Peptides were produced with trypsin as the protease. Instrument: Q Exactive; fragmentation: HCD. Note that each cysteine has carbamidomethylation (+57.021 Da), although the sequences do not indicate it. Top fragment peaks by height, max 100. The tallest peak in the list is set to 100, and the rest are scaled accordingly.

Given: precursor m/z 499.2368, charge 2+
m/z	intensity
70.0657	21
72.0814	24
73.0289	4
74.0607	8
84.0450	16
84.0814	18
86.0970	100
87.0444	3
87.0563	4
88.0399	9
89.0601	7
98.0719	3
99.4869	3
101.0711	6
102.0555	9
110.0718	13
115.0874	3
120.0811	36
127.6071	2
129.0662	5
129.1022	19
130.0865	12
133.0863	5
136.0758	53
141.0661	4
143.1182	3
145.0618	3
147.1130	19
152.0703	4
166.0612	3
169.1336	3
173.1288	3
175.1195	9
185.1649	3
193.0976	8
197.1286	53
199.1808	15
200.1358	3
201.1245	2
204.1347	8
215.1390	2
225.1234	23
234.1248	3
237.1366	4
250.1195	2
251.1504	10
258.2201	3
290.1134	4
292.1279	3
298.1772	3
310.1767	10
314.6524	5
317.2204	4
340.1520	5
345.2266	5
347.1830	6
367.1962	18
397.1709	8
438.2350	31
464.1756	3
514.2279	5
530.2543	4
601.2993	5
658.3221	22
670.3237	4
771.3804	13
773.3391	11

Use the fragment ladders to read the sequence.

The precursor appears at m/z 499.2368 with charge 2+; its neutral mass is 996.459 Da.

Series: y; read from: C-terminus; start: water plus a proton (19.018):
y1 147.1130: +128.0952 = K
y2 310.1767: +163.0637 = Y
y3 367.1962: +57.0195 = G
y4 438.2350: +71.0388 = A
y5 601.2993: +163.0643 = Y
y6 658.3221: +57.0228 = G
y7 773.3391: +115.0170 = D
Remaining mass between the last y ion and MH+: 224.13 = an unresolved gap

From a start of one proton (1.007), the b ions read from the N-terminal end:
b? 225.1234: +224.1161 = an unresolved gap
b? 340.1520: +115.0286 = D
b? 397.1709: +57.0189 = G

These singly charged ions give only part of the sequence: <224.1161>DGYAGYK.

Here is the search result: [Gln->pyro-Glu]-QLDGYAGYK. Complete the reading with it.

[Gln->pyro-Glu]-QL accounts for the 224.1161 gap (calc. 224.116).
The peptide's calculated mass is 996.455 Da.

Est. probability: 99%
Fragment annotation: a1 84.0450, immonium K-NH3 84.0814, immonium L/I 86.0970, immonium D 88.0399, immonium Q 101.0711, int AG 129.0662, y1-H2O 129.1022, y1-NH3 130.0865, immonium Y 136.0758, y1 147.1130, a2 197.1286, b2 225.1234, int GYA 292.1279, y2 310.1767, b3 340.1520, y3 367.1962, b4 397.1709, y4 438.2350, y5 601.2993, y6 658.3221, y7 773.3391